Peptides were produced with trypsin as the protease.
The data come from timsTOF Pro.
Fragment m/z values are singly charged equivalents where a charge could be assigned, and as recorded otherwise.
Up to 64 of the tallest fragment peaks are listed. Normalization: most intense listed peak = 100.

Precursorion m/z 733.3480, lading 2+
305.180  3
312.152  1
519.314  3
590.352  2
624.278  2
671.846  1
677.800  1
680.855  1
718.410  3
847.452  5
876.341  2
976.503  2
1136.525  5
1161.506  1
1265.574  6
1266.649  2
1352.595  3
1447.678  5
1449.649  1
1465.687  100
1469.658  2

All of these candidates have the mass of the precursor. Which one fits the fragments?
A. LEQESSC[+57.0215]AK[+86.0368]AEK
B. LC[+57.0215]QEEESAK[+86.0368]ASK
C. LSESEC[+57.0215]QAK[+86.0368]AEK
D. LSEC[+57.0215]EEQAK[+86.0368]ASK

It's D: LSEC[+57.0215]EEQAK[+86.0368]ASK. Matched b and y ion counts: 1 for A, 6 for B, 3 for C and 11 for D.

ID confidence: probable
Peak identities:
  305.18 y_3
  312.15 b_3-H2O
  519.31 y_4
  590.35 y_5
  624.28 y_10-H2O++
  718.41 y_6
  847.45 y_7
  876.34 b_7
  976.50 y_8
  1136.53 y_9
  1161.51 b_9
  1265.57 y_10
  1352.60 y_11
  1465.69 p